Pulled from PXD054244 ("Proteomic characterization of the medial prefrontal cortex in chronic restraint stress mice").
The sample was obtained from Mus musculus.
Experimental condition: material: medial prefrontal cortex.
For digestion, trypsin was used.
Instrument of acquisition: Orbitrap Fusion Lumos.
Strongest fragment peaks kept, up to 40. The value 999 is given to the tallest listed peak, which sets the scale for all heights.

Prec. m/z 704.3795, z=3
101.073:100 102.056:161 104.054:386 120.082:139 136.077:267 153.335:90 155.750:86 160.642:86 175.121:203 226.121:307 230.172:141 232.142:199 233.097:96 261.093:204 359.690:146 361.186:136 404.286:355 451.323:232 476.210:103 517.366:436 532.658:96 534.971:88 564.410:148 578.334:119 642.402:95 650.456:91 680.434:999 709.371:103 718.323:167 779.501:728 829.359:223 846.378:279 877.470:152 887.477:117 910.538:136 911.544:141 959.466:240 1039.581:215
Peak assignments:
101.073  imm. Q
102.056  imm. E
104.054  imm. M
136.077  imm. Y
175.121  y_1
232.142  y_2
233.097  internal ME-CO
261.093  internal ME
361.186  y_3
404.286  b_1
476.210  y_4
517.366  b_2
680.434  b_3
718.323  y_6
779.501  b_4
829.359  y_7-NH3
846.378  y_7
910.538  b_5
911.544  b_5 isotope
959.466  y_8
1039.581  b_6
Top hit: (tmtpro)-VLYVMELLQNQDEGR
Estimated probability: 99%
Other possibilities: none found
Modified residues: a TMTpro tag on the N-terminus; Elemental formula: C86[13C]7H152N22[15N]2O29S; Monoisotopic mass: 2110.1053 Da; Bonds covered: 13 of 14; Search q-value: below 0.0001; Protein match: Enhancer of mRNA-decapping protein 4 (Edc4, Q3UJB9)